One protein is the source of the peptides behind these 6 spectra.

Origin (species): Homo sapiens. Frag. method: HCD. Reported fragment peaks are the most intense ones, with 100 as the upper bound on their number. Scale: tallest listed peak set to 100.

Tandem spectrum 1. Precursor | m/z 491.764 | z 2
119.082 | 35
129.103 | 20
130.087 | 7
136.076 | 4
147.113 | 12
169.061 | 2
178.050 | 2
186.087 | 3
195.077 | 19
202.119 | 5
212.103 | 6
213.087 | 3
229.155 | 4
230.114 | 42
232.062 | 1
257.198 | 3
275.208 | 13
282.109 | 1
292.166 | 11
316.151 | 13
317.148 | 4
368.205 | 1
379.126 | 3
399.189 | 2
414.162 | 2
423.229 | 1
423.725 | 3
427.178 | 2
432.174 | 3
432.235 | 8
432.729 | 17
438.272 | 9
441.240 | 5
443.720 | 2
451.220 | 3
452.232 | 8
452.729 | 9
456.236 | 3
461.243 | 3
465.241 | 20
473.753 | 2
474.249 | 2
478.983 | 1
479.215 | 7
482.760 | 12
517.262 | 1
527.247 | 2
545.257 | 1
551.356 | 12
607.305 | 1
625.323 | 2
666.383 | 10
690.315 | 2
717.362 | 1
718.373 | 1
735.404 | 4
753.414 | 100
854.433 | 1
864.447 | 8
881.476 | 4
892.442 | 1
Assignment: TQSDLYKK
Conf.: near certain, 99%
Matched peaks: 129.103 -> y1-H2O; 130.087 -> y1-NH3; 136.076 -> imm. Y; 147.113 -> y1; 202.119 -> a2; 212.103 -> b2-H2O; 213.087 -> b2-NH3; 230.114 -> b2; 257.198 -> y2-H2O; 275.208 -> y2; 292.166 -> internal YK; 316.151 -> internal SDL; 317.148 -> b3; 368.205 -> y6-H2O²⁺; 414.162 -> b4-H2O; 432.174 -> b4; 432.235 -> y7-H2O²⁺; 432.729 -> y7-NH3²⁺; 438.272 -> y3; 441.240 -> y7²⁺; 479.215 -> internal SDLY; 482.760 -> p-H2O²⁺; 517.262 -> a5; 527.247 -> b5-H2O; 545.257 -> b5; 551.356 -> y4; 666.383 -> y5; 690.315 -> b6-H2O; 735.404 -> y6-H2O; 753.414 -> y6; 864.447 -> y7-NH3; 881.476 -> y7

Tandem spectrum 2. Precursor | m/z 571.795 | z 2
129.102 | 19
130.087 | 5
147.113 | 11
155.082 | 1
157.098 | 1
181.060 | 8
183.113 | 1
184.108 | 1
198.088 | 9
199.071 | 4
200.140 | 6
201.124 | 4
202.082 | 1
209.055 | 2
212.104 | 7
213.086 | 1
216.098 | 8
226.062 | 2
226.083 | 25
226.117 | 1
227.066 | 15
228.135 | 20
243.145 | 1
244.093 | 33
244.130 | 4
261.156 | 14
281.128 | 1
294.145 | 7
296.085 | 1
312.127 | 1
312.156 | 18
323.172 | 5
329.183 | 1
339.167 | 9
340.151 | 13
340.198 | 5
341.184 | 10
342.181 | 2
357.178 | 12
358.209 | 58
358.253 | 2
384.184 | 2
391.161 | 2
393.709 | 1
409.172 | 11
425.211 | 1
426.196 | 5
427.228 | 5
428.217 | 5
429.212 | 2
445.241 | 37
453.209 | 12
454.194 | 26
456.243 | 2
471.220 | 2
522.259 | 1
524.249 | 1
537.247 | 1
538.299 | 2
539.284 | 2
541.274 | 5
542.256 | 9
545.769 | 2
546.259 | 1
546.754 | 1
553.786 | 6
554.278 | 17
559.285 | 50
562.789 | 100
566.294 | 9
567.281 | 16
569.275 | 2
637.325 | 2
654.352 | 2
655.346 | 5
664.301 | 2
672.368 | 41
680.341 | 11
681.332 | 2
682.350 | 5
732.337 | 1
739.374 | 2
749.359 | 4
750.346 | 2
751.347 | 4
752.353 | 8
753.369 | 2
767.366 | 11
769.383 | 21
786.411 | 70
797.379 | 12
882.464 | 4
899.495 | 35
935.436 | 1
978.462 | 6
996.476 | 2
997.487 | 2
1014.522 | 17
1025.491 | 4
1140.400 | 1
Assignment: QDINLNSPNK
Conf.: near certain, 99%
Matched peaks: 129.102 -> y1-H2O; 130.087 -> y1-NH3; 147.113 -> y1; 184.108 -> internal PN-CO; 200.140 -> internal IN-CO; 202.082 -> internal NS; 212.104 -> internal PN; 216.098 -> a2; 226.083 -> b2-H2O; 227.066 -> b2-NH3; 228.135 -> internal IN; 243.145 -> y2-H2O; 244.093 -> b2; 244.130 -> y2-NH3; 261.156 -> y2; 329.183 -> a3; 339.167 -> b3-H2O; 340.151 -> b3-NH3; 340.198 -> y3-H2O; 341.184 -> y3-NH3; 357.178 -> b3; 358.209 -> y3; 393.709 -> y7²⁺; 427.228 -> y4-H2O; 428.217 -> y4-NH3; 429.212 -> internal NLNS; 445.241 -> y4; 453.209 -> b4-H2O; 454.194 -> b4-NH3; 456.243 -> internal DINL; 471.220 -> b4; 541.274 -> y5-H2O; 542.256 -> y5-NH3; 559.285 -> y5; 562.789 -> p-H2O²⁺; 566.294 -> b5-H2O; 567.281 -> b5-NH3; 654.352 -> y6-H2O; 655.346 -> y6-NH3; 672.368 -> y6; 680.341 -> b6-H2O; 767.366 -> b7-H2O; 769.383 -> y7-NH3; 786.411 -> y7; 882.464 -> y8-NH3; 899.495 -> y8; 978.462 -> b9-H2O; 996.476 -> b9; 997.487 -> y9-NH3; 1014.522 -> y9

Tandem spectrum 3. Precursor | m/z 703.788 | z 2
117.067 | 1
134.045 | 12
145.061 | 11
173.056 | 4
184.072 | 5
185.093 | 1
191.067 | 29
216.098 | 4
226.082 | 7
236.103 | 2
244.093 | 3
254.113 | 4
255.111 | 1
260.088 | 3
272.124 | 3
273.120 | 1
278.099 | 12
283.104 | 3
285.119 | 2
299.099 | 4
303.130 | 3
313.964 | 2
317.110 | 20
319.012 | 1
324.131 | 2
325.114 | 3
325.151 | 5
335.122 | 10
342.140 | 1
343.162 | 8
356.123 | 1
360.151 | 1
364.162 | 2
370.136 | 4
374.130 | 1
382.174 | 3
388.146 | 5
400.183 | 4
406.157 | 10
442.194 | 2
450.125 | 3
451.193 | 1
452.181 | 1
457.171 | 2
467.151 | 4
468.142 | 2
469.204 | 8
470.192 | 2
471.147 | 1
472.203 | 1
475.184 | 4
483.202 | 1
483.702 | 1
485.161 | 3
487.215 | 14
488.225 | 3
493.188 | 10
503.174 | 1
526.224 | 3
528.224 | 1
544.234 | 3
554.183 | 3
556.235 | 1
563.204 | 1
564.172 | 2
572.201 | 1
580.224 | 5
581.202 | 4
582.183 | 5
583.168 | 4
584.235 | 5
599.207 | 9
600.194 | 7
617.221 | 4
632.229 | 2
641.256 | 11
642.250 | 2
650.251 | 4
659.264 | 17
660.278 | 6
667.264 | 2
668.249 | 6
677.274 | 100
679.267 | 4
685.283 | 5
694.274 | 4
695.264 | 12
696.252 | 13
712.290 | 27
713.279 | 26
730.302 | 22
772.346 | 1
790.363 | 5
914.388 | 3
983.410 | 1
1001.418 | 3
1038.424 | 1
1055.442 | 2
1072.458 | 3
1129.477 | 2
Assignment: ENGSDNLPSSAGSGD
Conf.: near certain, 99%
Matched peaks: 117.067 -> internal GS-CO; 134.045 -> y1; 145.061 -> internal GS; 173.056 -> y2-H2O; 185.093 -> internal PS; 191.067 -> y2; 216.098 -> a2; 226.082 -> b2-H2O; 244.093 -> b2; 254.113 -> internal PSS-H2O; 260.088 -> y3-H2O; 272.124 -> internal PSS; 273.120 -> a3; 278.099 -> y3; 283.104 -> b3-H2O; 303.130 -> internal SSAG; 317.110 -> y4-H2O; 335.122 -> y4; 343.162 -> internal DNL; 360.151 -> a4; 370.136 -> b4-H2O; 374.130 -> internal NGSD; 388.146 -> b4; 400.183 -> internal PSSAG; 406.157 -> y5; 475.184 -> y6-H2O; 485.161 -> b5-H2O; 487.215 -> internal PSSAGS; 493.188 -> y6; 503.174 -> b5; 580.224 -> y7; 599.207 -> b6-H2O; 600.194 -> b6-NH3; 617.221 -> b6; 659.264 -> y8-H2O; 677.274 -> y8; 712.290 -> b7-H2O; 713.279 -> b7-NH3; 730.302 -> b7; 772.346 -> y9-H2O; 790.363 -> y9; 914.388 -> b9; 983.410 -> b10-H2O; 1001.418 -> b10; 1072.458 -> b11; 1129.477 -> b12

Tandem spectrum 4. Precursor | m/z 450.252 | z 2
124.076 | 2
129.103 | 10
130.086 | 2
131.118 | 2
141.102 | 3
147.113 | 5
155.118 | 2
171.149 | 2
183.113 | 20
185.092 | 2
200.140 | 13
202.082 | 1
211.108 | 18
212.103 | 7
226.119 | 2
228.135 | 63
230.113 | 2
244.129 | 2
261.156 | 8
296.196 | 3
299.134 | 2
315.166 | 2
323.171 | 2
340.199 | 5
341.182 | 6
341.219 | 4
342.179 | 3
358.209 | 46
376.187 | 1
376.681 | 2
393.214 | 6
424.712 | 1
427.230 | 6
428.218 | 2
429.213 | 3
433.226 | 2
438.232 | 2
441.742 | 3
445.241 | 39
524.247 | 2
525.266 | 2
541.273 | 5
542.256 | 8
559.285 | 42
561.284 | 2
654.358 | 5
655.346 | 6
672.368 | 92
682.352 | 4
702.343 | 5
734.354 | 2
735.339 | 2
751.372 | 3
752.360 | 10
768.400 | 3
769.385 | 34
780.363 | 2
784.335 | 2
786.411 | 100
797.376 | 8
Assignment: INLNSPNK
Conf.: near certain, 99%
Matched peaks: 129.103 -> y1-H2O; 130.086 -> y1-NH3; 147.113 -> y1; 185.092 -> internal SP; 200.140 -> a2; 202.082 -> internal NS; 211.108 -> b2-NH3; 212.103 -> internal PN; 228.135 -> b2; 244.129 -> y2-NH3; 261.156 -> y2; 299.134 -> internal NSP; 315.166 -> internal LNS; 340.199 -> y3-H2O; 341.182 -> y3-NH3; 341.219 -> b3; 342.179 -> internal NLN; 358.209 -> y3; 427.230 -> y4-H2O; 428.218 -> y4-NH3; 429.213 -> internal NLNS; 438.232 -> b4-NH3; 441.742 -> p-NH3²⁺; 445.241 -> y4; 525.266 -> b5-NH3; 541.273 -> y5-H2O; 542.256 -> y5-NH3; 559.285 -> y5; 654.358 -> y6-H2O; 655.346 -> y6-NH3; 672.368 -> y6; 768.400 -> y7-H2O; 769.385 -> y7-NH3; 786.411 -> y7

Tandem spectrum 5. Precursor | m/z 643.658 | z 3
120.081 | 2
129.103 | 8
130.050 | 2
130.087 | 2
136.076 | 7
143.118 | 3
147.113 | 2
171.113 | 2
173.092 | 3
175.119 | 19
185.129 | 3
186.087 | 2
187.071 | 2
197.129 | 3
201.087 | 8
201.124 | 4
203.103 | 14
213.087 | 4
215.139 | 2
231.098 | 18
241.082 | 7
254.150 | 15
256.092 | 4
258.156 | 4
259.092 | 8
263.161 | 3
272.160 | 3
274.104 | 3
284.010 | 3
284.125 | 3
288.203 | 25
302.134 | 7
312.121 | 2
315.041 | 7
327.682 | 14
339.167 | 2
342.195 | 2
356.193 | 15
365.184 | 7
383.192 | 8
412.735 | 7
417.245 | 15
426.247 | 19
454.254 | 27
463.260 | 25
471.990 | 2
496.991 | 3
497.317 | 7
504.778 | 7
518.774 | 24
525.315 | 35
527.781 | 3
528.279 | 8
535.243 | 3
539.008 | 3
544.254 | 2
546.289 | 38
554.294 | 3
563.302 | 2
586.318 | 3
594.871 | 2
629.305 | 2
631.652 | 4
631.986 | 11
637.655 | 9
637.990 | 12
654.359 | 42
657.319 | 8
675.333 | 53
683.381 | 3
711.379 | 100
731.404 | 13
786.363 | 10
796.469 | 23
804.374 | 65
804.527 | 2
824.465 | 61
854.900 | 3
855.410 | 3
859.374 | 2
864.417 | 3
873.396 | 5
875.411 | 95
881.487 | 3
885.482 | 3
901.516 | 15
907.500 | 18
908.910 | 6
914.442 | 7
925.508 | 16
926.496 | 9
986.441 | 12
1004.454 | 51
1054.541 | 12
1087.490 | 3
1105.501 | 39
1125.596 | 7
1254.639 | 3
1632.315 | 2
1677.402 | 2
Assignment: RTPAVEGLTEAEEEELR
Conf.: near certain, 99%
Matched peaks: 143.118 -> internal AV-CO; 171.113 -> internal AV; 173.092 -> internal EA-CO; 175.119 -> y1; 187.071 -> internal EG; 197.129 -> internal LT-H2O; 201.087 -> internal EA; 203.103 -> internal TE-CO; 213.087 -> internal TE-H2O; 215.139 -> internal LT; 231.098 -> internal TE; 241.082 -> internal EE-H2O; 254.150 -> internal GLT-H2O; 258.156 -> b2; 259.092 -> internal EE; 263.161 -> b5²⁺; 272.160 -> internal GLT; 284.125 -> internal TEA-H2O; 288.203 -> y2; 302.134 -> internal TEA; 327.682 -> b6²⁺; 356.193 -> b7²⁺; 412.735 -> b8²⁺; 417.245 -> y3; 426.247 -> b4; 454.254 -> b9-H2O²⁺; 463.260 -> b9²⁺; 497.317 -> a5; 518.774 -> b10-H2O²⁺; 525.315 -> b5; 527.781 -> b10²⁺; 528.279 -> y4-H2O; 544.254 -> y9-H2O²⁺; 546.289 -> y4; 554.294 -> b11-H2O²⁺; 563.302 -> b11²⁺; 629.305 -> y11-H2O²⁺; 637.655 -> p-H2O³⁺; 637.990 -> p-H2O³⁺ isotope; 654.359 -> b6; 657.319 -> y5-H2O; 675.333 -> y5; 683.381 -> a7; 711.379 -> b7; 786.363 -> y6-H2O; 796.469 -> a8; 804.374 -> y6; 824.465 -> b8; 875.411 -> y7; 907.500 -> b9-H2O; 925.508 -> b9; 986.441 -> y8-H2O; 1004.454 -> y8; 1087.490 -> y9-H2O; 1105.501 -> y9; 1125.596 -> b11; 1254.639 -> b12

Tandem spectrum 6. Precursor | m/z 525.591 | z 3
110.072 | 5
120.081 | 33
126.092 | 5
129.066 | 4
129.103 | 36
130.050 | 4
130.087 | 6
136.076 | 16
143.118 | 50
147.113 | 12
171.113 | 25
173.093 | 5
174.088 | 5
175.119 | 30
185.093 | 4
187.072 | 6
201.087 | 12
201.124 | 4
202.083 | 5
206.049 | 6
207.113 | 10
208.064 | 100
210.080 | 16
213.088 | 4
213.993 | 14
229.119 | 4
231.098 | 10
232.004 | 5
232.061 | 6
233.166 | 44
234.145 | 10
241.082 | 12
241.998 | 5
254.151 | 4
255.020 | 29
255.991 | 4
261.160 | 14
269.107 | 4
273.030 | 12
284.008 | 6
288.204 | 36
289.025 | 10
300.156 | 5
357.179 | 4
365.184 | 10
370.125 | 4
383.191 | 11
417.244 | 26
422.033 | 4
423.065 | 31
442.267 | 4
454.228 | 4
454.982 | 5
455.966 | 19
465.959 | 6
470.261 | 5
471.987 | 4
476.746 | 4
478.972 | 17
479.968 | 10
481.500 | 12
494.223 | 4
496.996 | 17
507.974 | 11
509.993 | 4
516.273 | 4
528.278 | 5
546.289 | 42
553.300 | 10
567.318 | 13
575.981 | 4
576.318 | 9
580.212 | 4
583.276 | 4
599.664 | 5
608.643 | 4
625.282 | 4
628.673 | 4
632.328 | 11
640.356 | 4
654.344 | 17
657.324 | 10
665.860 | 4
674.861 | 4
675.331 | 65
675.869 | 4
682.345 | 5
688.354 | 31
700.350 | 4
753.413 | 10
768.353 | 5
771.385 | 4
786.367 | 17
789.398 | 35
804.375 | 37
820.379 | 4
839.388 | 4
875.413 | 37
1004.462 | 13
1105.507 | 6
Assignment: AVEGLTEAEEEELR
Conf.: near certain, 99%
Matched peaks: 143.118 -> a2; 171.113 -> b2; 175.119 -> y1; 288.204 -> y2; 300.156 -> b3; 357.179 -> b4; 417.244 -> y3; 442.267 -> a5; 470.261 -> b5; 494.223 -> y8-NH3²⁺; 528.278 -> y4-H2O; 546.289 -> y4; 553.300 -> b6-H2O; 657.324 -> y5-H2O; 675.331 -> y5; 682.345 -> b7-H2O; 700.350 -> b7; 771.385 -> b8; 786.367 -> y6-H2O; 804.375 -> y6; 875.413 -> y7; 1004.462 -> y8; 1105.507 -> y9

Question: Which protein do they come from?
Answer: Tumor protein D54 (TPD52L2, O43399).

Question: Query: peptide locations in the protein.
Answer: QDINLNSPNK (6-15), INLNSPNK (8-15), RTPAVEGLTEAEEEELR (34-50), AVEGLTEAEEEELR (37-50), TQSDLYKK (121-128), ENGSDNLPSSAGSGD (183-197).

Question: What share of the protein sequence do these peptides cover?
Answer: Coverage = 50/206 residues = 24%.